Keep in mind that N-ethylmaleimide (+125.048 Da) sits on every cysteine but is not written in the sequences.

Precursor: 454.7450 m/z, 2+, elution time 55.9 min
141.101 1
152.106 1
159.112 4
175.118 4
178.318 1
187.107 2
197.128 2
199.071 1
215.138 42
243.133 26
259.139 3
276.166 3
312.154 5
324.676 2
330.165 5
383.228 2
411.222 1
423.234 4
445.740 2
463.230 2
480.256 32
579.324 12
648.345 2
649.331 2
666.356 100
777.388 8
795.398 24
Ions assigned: y1 +R = 175.12; y2 +T = 276.17; y3 +F = 423.23; y4 +G = 480.26; y5 +V = 579.32; y6 +S = 666.36; y7 +E = 795.40; b2 +LE = 243.13; b3 +S = 330.17; y2-17 = 259.14; y4-17 = 463.23; y6-18 = 648.35; y6-17 = 649.33; y6-18^2+ = 324.68; y7-18 = 777.39; b3-18 = 312.15; b4-18 = 411.22; a2 = 215.14; p-18^2+ = 445.74; SV-28 internal = 159.11; SV internal = 187.11
Call: LESVGFTR, 99%
Modified residues: none
Elemental formula: C40H65N11O13
Calculated monoisotopic mass: 907.4763 Da
Error: -1.0 ppm
Share of listed intensity explained: 97%
Bond coverage: 7 of 7
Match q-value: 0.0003
Observed mass: 907.475 Da
Residues whose order the peaks leave open: none

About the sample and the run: Organisms in this study: Yarrowia lipolytica and Rhodotorula toruloides. Experimental condition: strain: IFO0880; material: cells; method: label-free data-dependent acquisition, Orbitrap Fusion Lumos. Protein cleavage by trypsin. Fragmentation: HCD.